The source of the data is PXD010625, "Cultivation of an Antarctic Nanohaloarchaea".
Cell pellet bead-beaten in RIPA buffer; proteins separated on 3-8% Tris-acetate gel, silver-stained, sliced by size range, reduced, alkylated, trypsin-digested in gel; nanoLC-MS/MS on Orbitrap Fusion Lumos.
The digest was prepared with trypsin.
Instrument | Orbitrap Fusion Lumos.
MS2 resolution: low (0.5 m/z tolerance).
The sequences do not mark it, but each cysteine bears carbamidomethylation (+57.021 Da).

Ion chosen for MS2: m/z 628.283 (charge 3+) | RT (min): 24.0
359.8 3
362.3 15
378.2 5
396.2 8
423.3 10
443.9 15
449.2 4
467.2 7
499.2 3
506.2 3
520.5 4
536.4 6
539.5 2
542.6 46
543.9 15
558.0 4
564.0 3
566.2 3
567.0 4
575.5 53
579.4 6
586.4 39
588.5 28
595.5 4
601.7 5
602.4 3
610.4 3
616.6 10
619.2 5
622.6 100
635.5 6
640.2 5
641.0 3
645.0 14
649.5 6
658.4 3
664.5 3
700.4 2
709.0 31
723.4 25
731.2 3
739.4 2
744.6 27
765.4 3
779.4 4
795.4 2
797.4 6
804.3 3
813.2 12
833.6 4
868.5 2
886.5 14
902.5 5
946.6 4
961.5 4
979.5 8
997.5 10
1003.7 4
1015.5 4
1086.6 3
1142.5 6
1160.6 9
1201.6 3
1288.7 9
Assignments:
* 423.3 = y3
* 586.4 = y4
* 723.4 = y5
* 362.3 = y5^2
* 886.5 = y6
* 443.9 = y6^2
* 1015.5 = y7
* 1086.6 = y8
* 543.9 = y8^2
* 1201.6 = y9
* 1288.7 = y10
* 645.0 = y10^2
* 709.0 = y11^2
* 744.6 = y12^2
* 813.2 = y13^2
* 542.6 = y13^3
* 396.2 = b3
* 467.2 = b4
* 797.4 = b7
* 997.5 = b9
* 1160.6 = b10
* 649.5 = b11^2
* 378.2 = b3-H2O
* 449.2 = b4-H2O
* 664.5 = b6-H2O
* 979.5 = b9-H2O
* 1142.5 = b10-H2O
* 622.6 = precursor-H2O^3
Proposed peptide: EEHAKSDAEYHYFTR 99%
PTMs: none
Calculated monoisotopic mass: 1881.8282 Da
Matched intensity: 68%